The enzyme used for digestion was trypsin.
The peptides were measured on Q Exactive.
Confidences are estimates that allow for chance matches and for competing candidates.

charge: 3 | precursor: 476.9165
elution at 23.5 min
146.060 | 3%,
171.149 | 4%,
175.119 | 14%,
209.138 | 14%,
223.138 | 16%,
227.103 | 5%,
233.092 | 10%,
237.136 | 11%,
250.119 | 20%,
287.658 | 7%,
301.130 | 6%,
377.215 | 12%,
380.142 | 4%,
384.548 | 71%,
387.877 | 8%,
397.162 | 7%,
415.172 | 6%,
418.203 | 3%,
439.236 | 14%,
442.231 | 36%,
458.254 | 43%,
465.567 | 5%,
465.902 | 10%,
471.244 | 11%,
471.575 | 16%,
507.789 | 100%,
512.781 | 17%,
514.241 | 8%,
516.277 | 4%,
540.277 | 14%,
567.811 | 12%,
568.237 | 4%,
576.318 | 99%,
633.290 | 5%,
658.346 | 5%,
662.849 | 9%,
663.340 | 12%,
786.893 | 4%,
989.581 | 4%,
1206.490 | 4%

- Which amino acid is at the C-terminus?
  Arginine (R)

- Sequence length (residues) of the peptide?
  Residues: 11.

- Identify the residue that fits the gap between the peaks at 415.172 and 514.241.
  The residue mass of valine (V) is 99.068, which matches the gap of 99.069.

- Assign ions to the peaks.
  175.12: y1 +R
223.14: y3++ +NR
287.66: y4++ +E
458.25: y7++ +VLE
507.79: y8++ +V
576.32: y9++ +H
384.55: y9+++
415.17: b3 +NYH
514.24: b4 +V
397.16: b3-H2O
250.12: a2
471.24: precursor-NH3+++
209.14: internal HV-CO
237.14: internal HV
301.13: internal YH
471.58: precursor-NH3+++ isotope

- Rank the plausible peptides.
  NYHVVLEENRR (high, 99%)